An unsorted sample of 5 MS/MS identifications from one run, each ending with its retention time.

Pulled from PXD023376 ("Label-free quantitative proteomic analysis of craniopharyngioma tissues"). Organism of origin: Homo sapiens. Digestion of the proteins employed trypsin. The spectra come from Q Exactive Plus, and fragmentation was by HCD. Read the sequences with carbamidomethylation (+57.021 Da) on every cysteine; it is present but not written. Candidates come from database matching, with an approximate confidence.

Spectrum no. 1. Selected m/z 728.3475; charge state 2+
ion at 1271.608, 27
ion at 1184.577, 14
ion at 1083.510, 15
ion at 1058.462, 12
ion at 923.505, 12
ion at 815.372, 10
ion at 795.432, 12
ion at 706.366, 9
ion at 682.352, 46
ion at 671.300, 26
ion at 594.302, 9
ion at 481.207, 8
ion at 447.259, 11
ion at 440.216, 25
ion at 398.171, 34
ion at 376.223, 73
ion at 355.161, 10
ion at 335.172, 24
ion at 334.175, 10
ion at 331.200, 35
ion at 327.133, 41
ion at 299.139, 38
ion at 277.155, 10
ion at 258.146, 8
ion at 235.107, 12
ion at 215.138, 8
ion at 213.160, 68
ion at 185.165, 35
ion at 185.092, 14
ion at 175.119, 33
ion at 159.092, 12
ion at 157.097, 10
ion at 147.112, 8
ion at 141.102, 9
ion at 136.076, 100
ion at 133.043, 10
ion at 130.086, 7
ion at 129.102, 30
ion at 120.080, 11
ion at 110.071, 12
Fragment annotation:
- imm(C(cam)), 133.043
- imm(Y), 136.076
- a2, 157.097
- y1, 175.119
- b2, 185.092
- internal LGS, 258.146
- b4-H2O, 355.161
- y6, 682.352
- y7, 795.432
- y8, 923.505
- y9, 1083.510
- y10, 1184.577
- y11, 1271.608
Hits:
#1 SPSTCQLGSSLYR: 99%
tR = 47.6 min

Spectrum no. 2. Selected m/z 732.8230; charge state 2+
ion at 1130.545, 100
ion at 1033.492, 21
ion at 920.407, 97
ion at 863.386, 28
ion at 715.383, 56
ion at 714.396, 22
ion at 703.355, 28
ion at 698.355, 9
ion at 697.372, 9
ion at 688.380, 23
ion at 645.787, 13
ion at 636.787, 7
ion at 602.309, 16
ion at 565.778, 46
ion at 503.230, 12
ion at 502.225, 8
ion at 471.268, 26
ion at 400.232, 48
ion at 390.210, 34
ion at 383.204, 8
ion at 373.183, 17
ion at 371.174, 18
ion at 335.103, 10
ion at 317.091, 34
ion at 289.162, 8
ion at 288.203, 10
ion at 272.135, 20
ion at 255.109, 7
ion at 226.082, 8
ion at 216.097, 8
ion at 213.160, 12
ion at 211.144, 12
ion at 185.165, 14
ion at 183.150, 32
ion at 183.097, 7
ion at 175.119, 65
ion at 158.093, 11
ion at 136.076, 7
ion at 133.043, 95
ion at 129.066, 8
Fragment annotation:
- internal GA, 129.066
- imm(C(cam)), 133.043
- y1-NH3, 158.093
- y1, 175.119
- internal PL-CO, 183.150
- internal PL, 211.144
- b3-H2O, 317.091
- b3, 335.103
- internal CPL, 371.174
- y4-NH3, 383.204
- y4, 400.232
- y5, 471.268
- y11²⁺, 565.778
- y6, 602.309
- y12-H2O²⁺, 636.787
- y12²⁺, 645.787
- y7, 703.355
- y8, 863.386
- y9, 920.407
- y10, 1033.492
- y11, 1130.545
Hits:
#1 SSCPLGCTMAPGAR: 99%
tR = 43.3 min

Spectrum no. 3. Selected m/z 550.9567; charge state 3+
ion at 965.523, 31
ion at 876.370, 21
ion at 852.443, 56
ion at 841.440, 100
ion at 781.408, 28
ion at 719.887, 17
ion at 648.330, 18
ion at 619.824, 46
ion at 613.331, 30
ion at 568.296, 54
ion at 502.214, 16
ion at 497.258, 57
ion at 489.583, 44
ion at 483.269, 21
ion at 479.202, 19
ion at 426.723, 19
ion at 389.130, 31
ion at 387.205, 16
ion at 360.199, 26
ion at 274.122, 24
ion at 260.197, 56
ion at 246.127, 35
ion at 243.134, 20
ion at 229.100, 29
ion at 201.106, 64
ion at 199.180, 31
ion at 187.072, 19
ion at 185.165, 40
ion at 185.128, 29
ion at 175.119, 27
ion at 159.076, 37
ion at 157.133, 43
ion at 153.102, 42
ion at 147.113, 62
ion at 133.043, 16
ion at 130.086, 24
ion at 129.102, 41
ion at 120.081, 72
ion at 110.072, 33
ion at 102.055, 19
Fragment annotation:
- imm(H), 110.072
- imm(C(cam)), 133.043
- a2, 157.133
- y1, 175.119
- b2, 185.128
- y3, 360.199
- internal CLL, 387.205
- internal PMC, 389.130
- y8²⁺, 426.723
- y9²⁺, 483.269
- y13³⁺, 489.583
- y4, 497.258
- internal PMCL, 502.214
- y5, 568.296
- y11²⁺, 619.824
- y7, 781.408
- y8, 852.443
- y9, 965.523
Hits:
#1 IAPMCLLANVAHANR: 99%
tR = 109.4 min

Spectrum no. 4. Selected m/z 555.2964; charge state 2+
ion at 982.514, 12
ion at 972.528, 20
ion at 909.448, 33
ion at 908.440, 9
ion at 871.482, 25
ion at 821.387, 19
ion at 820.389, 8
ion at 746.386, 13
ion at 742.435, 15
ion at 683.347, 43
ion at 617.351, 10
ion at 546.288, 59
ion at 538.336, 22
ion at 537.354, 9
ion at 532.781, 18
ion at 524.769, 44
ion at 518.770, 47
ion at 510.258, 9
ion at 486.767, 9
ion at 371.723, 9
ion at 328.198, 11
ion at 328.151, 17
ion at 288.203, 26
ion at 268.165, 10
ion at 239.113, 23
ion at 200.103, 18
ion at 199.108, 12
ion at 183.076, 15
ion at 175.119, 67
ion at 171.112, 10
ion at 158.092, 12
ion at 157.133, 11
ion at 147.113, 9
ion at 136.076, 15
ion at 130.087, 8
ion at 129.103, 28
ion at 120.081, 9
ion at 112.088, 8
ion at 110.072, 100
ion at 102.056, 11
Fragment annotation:
- imm(E), 102.056
- imm(H), 110.072
- imm(R-NH3), 112.088
- imm(F), 120.081
- y1-NH3, 158.092
- y1, 175.119
- b2, 239.113
- y2, 288.203
- y6²⁺, 371.723
- y8²⁺, 486.767
- precursor-H2O²⁺, 546.288
- y6, 742.435
- y7, 871.482
- y8, 972.528
Hits:
#1 HTEHVFALR: 99%
tR = 29.3 min

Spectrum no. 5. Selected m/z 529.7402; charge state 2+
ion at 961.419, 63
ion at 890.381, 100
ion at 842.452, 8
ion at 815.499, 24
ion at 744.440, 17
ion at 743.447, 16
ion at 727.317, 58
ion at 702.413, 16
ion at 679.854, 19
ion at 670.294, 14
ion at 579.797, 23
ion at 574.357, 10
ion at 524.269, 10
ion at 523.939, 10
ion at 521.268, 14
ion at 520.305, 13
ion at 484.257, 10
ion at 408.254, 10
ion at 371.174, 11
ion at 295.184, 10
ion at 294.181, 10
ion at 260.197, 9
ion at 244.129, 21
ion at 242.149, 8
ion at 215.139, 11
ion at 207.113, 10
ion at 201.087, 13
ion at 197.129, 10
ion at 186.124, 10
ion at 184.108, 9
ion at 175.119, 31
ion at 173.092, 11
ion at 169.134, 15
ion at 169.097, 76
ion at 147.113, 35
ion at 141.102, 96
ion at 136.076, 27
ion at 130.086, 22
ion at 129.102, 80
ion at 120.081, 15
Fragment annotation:
- imm(F), 120.081
- imm(Y), 136.076
- a2, 141.102
- b2, 169.097
- y1, 175.119
- b4-H2O, 371.174
- y5, 670.294
- y6, 727.317
- y7, 890.381
- y8, 961.419
Hits:
#1 PAYGSTFCR: 99%
tR = 31.6 min